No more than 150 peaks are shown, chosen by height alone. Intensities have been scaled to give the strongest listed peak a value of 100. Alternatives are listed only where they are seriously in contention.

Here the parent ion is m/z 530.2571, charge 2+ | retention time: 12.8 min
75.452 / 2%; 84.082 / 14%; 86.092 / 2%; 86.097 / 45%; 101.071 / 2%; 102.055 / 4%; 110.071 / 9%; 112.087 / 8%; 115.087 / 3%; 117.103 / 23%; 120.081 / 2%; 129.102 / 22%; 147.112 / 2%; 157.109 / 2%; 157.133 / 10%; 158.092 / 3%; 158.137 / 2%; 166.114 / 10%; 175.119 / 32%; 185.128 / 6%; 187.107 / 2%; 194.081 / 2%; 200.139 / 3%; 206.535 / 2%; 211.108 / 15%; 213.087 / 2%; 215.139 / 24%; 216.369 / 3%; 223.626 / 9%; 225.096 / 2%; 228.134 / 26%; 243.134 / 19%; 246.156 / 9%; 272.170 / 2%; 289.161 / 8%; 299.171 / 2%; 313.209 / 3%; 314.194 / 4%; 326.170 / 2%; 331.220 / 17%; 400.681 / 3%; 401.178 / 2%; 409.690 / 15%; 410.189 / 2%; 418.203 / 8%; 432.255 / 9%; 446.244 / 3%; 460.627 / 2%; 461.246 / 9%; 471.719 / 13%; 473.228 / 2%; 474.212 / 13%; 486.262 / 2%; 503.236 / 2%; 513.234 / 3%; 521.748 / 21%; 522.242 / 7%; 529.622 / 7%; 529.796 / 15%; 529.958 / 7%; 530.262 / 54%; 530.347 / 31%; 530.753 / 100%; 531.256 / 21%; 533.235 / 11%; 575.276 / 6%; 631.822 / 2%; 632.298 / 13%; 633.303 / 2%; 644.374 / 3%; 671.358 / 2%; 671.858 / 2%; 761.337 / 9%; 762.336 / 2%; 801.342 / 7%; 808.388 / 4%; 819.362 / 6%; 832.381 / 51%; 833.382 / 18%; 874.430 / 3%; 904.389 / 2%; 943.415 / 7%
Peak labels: 175.12 y1 | 289.16 y2 | 418.20 y3 | 533.24 y4 | 632.30 y5 | 761.34 y6 | 832.38 y7 | 228.13 b2 | 299.17 b3 | 157.11 y1-H2O | 158.09 y1-NH3 | 401.18 y3-NH3 | 943.42 y8-NH3 | 471.72 y8-H2O 2+ | 211.11 b2-NH3 | 200.14 a2 | 521.75 precursor-NH3 2+ | 101.07 imm Q | 102.06 imm E | 112.09 imm R-NH3 | 633.30 y5 isotope | 762.34 y6 isotope | 833.38 y7 isotope
Peptide: VQAEVDENR (firm)
Chemical formula: C42H70N14O18
Theoretical neutral mass: 1058.4993 Da
Precursor mass error: +0.4 ppm
Intensity explained: 31%
Cleavages seen: 7 of 8
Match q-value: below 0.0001
Taxon: Frankia alni
Residues the ladder does not order: V1-Q2

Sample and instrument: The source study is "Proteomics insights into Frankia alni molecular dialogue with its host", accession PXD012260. Species of origin: Frankia alni ACN14a. Protease for the digest: trypsin. What were the spectra measured on? Q Exactive.